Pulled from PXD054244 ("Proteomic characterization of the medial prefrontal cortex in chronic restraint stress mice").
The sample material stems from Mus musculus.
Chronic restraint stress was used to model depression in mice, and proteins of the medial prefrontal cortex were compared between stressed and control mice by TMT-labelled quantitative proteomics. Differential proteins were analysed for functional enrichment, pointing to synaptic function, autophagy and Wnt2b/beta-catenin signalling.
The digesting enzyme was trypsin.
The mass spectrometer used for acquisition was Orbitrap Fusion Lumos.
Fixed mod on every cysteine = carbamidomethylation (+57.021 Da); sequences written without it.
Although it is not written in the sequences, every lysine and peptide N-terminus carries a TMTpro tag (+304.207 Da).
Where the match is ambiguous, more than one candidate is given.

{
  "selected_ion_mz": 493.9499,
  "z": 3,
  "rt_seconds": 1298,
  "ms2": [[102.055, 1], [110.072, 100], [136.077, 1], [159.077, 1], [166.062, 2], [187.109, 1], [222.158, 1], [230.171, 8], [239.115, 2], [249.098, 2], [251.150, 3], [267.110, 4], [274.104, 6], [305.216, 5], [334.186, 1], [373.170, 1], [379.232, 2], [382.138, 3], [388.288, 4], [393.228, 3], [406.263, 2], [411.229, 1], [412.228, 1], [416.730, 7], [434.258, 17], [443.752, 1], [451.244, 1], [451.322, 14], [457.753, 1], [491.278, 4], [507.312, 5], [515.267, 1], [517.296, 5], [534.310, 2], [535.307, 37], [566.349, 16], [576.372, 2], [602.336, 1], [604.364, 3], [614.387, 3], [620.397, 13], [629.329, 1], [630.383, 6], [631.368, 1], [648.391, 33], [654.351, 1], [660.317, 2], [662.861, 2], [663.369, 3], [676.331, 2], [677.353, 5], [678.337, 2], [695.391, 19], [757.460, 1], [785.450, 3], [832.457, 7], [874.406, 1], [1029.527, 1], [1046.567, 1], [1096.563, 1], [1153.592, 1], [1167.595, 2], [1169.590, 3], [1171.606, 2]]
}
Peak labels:
110.07  immonium H
535.31  b2
648.39  b3
695.39  y3
434.26  b1
566.35  y2
451.32  y1
620.40  a3
416.73  y4 2+
832.46  y4
630.38  b3-H2O
517.30  b2-H2O
305.22  cleaved tag
507.31  a2
267.11  internal-HE
382.14  internal-HED
393.23  b4 2+
251.15  internal-LH
785.45  b4
239.12  internal-HE-CO
406.26  a1
249.10  internal-HE-H2O
757.46  a4
102.06  immonium E
515.27  b6 2+
457.75  b5 2+
1029.53  b6
Best hit: ETLHEDK
ID confidence: confident
Next best: n/a
Modifications: only the fixed ones | Formula: C52[13C]14H108N12[15N]4O21 | Theoretical neutral mass: 1478.8226 Da | Share of listed intensity explained: 79% | Source protein: Transport and Golgi organization protein 1 homolog (Mia3, Q8BI84) | Location: 523-529 | Order not fixed by the main ion series: none